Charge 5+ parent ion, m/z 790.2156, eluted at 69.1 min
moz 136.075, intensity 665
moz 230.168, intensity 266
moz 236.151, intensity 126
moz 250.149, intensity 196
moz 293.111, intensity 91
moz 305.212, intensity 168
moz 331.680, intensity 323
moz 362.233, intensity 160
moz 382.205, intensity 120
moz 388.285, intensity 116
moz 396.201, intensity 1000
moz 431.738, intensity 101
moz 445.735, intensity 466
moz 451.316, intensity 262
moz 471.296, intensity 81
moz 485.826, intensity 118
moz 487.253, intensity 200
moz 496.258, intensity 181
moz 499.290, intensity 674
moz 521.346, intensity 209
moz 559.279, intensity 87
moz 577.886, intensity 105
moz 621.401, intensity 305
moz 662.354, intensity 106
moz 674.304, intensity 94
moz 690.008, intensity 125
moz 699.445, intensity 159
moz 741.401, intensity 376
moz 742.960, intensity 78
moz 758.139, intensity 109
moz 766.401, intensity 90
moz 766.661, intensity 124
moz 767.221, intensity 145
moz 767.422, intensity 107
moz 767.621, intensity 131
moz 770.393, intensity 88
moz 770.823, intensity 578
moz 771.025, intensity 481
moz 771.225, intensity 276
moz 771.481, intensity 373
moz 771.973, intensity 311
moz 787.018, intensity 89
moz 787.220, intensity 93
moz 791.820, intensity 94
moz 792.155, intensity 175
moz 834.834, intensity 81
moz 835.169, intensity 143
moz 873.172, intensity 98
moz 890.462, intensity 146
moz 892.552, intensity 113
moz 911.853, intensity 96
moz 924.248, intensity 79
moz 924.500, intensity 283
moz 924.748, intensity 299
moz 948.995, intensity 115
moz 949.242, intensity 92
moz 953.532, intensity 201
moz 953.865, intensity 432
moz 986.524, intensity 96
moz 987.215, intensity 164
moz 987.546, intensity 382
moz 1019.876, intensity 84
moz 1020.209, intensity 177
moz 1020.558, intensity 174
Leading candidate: (tmtpro)-GHYEVTGS(ph)DDETGK(tmtpro)LQGSGVSLASK(tmtpro)K(tmtpro)
ID confidence: 0.70
Not ruled out: (tmtpro)-GHYEVT(ph)GSDDETGK(tmtpro)LQGSGVSLASK(tmtpro)K(tmtpro) [0.25]
The site of the modification is ambiguous.
From protein: Neuroblast differentiation-associated protein AHNAK (AHNAK, Q09666); Precursor neutral mass: 3946.042 Da
What each peak is (first sequence): imm(Y) at 136.08, b2^2+ at 250.15, YE internal at 293.11, tag ion at 305.21, b3^2+ at 331.68, b1 at 362.23, b4^2+ at 396.20, b5^2+ at 445.74, y1 at 451.32, a2 at 471.30, y3^2+ at 485.83, b6-H2O^2+ at 487.25, b6^2+ at 496.26, b2 at 499.29, y4^2+ at 521.35, b8-H3PO4^2+ at 559.28, y5^2+ at 577.89, y6^2+ at 621.40, b3 at 662.35, b10-H3PO4^2+ at 674.30, y8^2+ at 699.45, y9^2+ at 742.96, y14^3+ at 758.14, y15^3+ at 791.82, y15^3+ M+1 at 792.16, y16^3+ at 834.83, y16^3+ M+1 at 835.17, y17^3+ at 873.17, b5 at 890.46, y21^3+ at 1019.88, y21^3+ M+1 at 1020.21

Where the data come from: The study covers Homo sapiens and Bos taurus. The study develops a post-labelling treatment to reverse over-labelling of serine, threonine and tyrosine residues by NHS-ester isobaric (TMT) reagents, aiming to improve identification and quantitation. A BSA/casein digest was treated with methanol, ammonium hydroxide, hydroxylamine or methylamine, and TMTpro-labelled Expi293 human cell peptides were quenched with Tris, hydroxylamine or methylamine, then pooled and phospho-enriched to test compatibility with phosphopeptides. Enzymatic digestion was performed using trypsin. The measurements used Orbitrap Ascend as the mass spectrometer and HCD for fragmentation.